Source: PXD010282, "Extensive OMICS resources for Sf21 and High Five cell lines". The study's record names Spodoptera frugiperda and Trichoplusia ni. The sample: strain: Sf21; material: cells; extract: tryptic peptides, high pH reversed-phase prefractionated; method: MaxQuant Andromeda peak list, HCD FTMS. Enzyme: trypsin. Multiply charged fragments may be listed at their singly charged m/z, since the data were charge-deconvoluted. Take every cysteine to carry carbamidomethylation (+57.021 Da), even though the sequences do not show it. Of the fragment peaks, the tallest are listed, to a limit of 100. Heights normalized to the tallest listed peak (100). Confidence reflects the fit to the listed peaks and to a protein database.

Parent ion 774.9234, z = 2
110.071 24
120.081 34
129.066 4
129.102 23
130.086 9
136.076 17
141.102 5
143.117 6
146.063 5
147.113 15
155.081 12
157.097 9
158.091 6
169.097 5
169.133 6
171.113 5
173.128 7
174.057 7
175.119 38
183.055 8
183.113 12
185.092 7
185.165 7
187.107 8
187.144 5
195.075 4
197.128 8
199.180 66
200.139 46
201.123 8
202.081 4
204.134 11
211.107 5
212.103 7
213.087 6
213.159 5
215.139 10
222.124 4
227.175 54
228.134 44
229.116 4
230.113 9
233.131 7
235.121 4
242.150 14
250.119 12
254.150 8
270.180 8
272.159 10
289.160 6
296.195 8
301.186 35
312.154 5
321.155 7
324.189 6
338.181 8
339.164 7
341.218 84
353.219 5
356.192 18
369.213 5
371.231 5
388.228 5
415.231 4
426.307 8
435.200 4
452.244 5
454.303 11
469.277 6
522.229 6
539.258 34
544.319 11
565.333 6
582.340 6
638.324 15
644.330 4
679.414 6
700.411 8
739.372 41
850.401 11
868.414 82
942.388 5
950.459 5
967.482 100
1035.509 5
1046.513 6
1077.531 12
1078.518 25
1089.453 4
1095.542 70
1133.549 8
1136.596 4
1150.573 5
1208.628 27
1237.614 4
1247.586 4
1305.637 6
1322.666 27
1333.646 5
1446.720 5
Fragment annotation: 967.482 = y8, 341.218 = b3, 868.414 = y7, 1095.542 = y9, 199.180 = a2, 227.175 = b2, 200.139 = LN-CO internal, 228.134 = LN internal, 739.372 = y6, 175.119 = y1, 539.258 = y4, 1322.666 = y11, 1208.628 = y10, 1078.518 = y9-NH3, 356.192 = NLQ internal, 136.076 = immonium Y, 638.324 = y5, 242.150 = LQ internal, 1077.531 = y9-H2O, 183.113 = TV-H2O internal, 454.303 = b4, 850.401 = y7-H2O, 201.123 = TV internal, 187.107 = VS internal, 426.307 = a4, 338.181 = y2, 173.128 = TV-CO internal, 321.155 = y2-NH3, 1305.637 = y11-NH3, 324.189 = b3-NH3, 469.277 = LNLQ internal, 565.333 = b5-NH3, 158.091 = y1-NH3, 522.229 = y4-NH3, 211.107 = VE-H2O internal, 950.459 = y8-NH3, 169.097 = VS-H2O internal, 202.081 = SN internal, 435.200 = y3-NH3, 229.116 = VE internal
Interpretation: LLNLQVETVSNYR
Confidence: 0.99
Mods: none | Calculated mass: 1547.8308 Da | Precursor error: +1.0 ppm | Explained intensity: 66% | Bonds covered: 10 of 12 | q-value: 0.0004 | Protein: SFRICE_018641 (LOC118278695, A0A2H1X2L2) | Position in protein: 44-56 | Protein's organism: Spodoptera frugiperda | Residues the ladder does not order: S10-N11